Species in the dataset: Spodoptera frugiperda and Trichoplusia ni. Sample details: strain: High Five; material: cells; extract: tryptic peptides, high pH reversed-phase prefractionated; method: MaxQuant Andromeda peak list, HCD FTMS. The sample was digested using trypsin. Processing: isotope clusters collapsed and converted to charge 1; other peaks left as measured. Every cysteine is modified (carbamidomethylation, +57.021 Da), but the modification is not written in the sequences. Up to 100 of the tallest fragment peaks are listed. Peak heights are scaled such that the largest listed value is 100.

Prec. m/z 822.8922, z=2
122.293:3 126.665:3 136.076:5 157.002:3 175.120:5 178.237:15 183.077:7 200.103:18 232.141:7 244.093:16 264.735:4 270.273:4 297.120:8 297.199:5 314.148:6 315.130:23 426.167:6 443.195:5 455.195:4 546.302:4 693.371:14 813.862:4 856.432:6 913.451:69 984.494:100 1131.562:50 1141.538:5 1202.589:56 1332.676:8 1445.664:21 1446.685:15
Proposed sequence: AQNEAFAGYFSQVGR, confident, 99%
Molecular formula: C73H105N21O23
Precursor error: +0.4 ppm
Matched intensity: 82%
Cleavages seen: 11 of 14
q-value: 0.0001
Source protein: Protein NipSnap (LOC113502831, A0A7E5WI40)
Protein's organism: Trichoplusia ni
Annotation: 984.494: y9; 913.451: y8; 1202.589: y11; 1131.562: y10; 315.130: NEA internal; 200.103: b2; 244.093: NE internal; 693.371: y6; 297.120: b3-NH3; 232.141: y2; 183.077: b2-NH3; 856.432: y7; 426.167: b4-NH3; 314.148: b3; 443.195: b4; 136.076: imm Y; 175.120: y1; 546.302: y5; 455.195: GYFS internal